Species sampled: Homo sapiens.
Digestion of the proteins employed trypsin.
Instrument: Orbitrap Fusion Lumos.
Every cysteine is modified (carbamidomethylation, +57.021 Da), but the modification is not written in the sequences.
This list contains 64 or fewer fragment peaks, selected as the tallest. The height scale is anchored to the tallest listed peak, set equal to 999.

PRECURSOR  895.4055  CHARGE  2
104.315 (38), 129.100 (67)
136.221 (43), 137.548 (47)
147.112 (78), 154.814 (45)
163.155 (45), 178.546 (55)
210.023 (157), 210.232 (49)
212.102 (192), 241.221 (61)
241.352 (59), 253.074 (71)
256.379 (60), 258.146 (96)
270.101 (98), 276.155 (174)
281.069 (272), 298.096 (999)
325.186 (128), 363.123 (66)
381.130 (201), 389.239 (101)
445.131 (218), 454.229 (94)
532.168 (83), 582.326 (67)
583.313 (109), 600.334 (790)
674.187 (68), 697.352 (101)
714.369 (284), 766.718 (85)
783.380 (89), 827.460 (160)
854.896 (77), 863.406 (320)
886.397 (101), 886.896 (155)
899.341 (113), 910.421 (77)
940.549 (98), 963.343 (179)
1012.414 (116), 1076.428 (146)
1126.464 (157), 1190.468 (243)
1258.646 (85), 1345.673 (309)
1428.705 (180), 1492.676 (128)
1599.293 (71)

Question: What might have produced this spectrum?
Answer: CHM[Oxidation]SCSALLNPNLEK
Estimated confidence: secure
Other possibilities: none found

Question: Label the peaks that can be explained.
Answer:
- b2, 298.096
- y5, 600.334
- precursor-CH4SO²⁺, 863.406
- y12, 1345.673
- y6, 714.369
- b10, 1190.468
- b3, 445.131
- b3-CH4SO, 381.130
- int NP, 212.102
- y13-CH4SO, 1428.705
- b8, 963.343
- y2, 276.155
- y7, 827.460
- precursor-NH3²⁺, 886.896
- b9, 1076.428
- int LNP, 325.186
- b8-CH4SO, 899.341
- y5-NH3, 583.313
- y3, 389.239
- precursor-H2O²⁺, 886.397
- y6-NH3, 697.352
- a2, 270.101
- y8, 940.549
- y2-H2O, 258.146
- int PNLE, 454.229
- y11, 1258.646
- b4, 532.168
- y1, 147.112
- b5-H2O, 674.187
- y5-H2O, 582.326
- y1-H2O, 129.100

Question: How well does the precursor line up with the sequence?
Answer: Calculation gives m/z 895.4051, hence an error of +0.4 ppm.

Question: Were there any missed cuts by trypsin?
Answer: It has none.

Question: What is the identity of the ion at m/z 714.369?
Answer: You are looking at y6 at m/z 714.369, which corresponds to the last 6 residues (NPNLEK), charge 1+.

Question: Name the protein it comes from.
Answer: Lysozyme-like protein 4 (LYZL4, Q96KX0), residues 92 to 106.